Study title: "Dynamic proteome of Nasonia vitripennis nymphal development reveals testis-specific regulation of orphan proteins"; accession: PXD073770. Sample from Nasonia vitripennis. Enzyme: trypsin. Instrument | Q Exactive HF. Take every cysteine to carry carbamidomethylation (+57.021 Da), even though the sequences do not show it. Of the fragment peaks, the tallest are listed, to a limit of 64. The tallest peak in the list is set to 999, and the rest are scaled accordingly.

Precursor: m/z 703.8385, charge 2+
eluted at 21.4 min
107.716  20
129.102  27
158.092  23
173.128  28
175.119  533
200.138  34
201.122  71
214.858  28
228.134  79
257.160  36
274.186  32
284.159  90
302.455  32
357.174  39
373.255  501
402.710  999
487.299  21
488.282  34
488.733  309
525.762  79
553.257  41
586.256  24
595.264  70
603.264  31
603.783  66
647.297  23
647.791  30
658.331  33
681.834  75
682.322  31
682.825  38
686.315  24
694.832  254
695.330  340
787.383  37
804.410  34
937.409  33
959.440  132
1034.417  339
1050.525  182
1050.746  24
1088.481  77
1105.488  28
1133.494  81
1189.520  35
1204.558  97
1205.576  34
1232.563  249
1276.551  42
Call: LSTEGDCRDVVR
P(correct): 99%
Other contenders: none
Share of listed intensity explained: 84% | Bonds covered: 9 of 11 | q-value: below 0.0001 | Protein's organism: Nasonia vitripennis | Order taken from the database: G5-D6, C7-R8
Marked peaks: 158.092 y1-NH3 | 173.128 a2 | 175.119 y1 | 201.122 b2 | 257.160 y2-NH3 | 274.186 y2 | 284.159 b3-H2O | 373.255 y3 | 402.710 y6^2 | 488.282 y4 | 488.733 y8^2 | 553.257 y9^2 | 595.264 y10-NH3^2 | 603.264 b6 | 603.783 y10^2 | 647.297 y11^2 | 694.832 parent-H2O^2 | 695.330 parent-NH3^2 | 787.383 y6-NH3 | 804.410 y6 | 959.440 y8-NH3 | 1034.417 b9 | 1088.481 y9-NH3 | 1105.488 y9 | 1133.494 b10 | 1189.520 y10-NH3 | 1204.558 a11 | 1232.563 b11 | 1276.551 y11-NH3